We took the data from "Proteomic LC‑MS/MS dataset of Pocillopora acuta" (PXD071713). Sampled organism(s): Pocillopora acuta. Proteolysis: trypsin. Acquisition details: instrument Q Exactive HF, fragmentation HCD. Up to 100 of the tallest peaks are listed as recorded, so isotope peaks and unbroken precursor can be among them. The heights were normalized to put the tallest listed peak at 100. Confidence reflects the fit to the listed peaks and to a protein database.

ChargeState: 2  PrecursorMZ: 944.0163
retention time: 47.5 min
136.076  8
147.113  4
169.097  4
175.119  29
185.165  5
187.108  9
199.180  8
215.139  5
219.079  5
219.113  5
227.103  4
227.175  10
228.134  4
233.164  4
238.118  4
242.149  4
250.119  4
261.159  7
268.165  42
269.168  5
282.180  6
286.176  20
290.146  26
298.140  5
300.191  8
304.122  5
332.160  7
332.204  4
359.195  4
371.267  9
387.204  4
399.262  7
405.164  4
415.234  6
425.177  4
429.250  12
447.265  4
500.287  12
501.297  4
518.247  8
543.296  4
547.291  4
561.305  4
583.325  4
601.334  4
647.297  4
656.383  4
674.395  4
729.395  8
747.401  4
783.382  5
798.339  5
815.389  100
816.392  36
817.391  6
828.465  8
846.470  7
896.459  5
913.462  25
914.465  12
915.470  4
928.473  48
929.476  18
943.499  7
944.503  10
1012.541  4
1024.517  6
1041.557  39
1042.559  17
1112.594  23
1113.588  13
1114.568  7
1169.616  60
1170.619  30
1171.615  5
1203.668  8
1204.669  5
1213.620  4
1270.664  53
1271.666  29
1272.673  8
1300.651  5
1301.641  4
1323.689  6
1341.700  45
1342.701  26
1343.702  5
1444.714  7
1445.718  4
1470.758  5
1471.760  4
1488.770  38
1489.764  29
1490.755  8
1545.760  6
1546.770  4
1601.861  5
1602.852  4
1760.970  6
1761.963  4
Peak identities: 169.10 = b2-H2O, 175.12 = y1, 187.11 = b2, 199.18 = int. LL-CO, 219.11 = int. FA, 227.18 = int. LL, 233.16 = int. IF-CO, 242.15 = int. GAL, 261.16 = int. IF, 268.17 = b3-H2O, 269.17 = b3-H2O M+1, 282.18 = int. LPA, 286.18 = b3, 290.15 = y2, 298.14 = int. PAE, 300.19 = int. SVI, 371.27 = a4, 399.26 = b4, 647.30 = y5, 815.39 = y7, 816.39 = y7 M+1, 817.39 = y7 M+2, 828.47 = b9-H2O, 846.47 = b9, 928.47 = y8, 929.48 = y8 M+1, 1041.56 = y9, 1042.56 = y9 M+1, 1112.59 = y10, 1113.59 = y10 M+1, 1169.62 = y11, 1170.62 = y11 M+1, 1171.62 = y11 M+2, 1270.66 = y12, 1271.67 = y12 M+1, 1272.67 = y12 M+2, 1323.69 = y13-H2O, 1341.70 = y13, 1342.70 = y13 M+1, 1343.70 = y13 M+2, 1470.76 = y14-H2O, 1471.76 = y14-H2O M+1, 1488.77 = y14, 1489.76 = y14 M+1, 1490.76 = y14 M+2, 1601.86 = y15, 1602.85 = y15 M+1
Candidate: VSVIFATGALLPAELDDR, 99%
PTMs: none
Calculated mass: 1886.0149 Da
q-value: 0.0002
Source protein: RRM domain-containing protein (pdam_00018921, A0A3M6TBZ3)
Observed mass: 1886.018 Da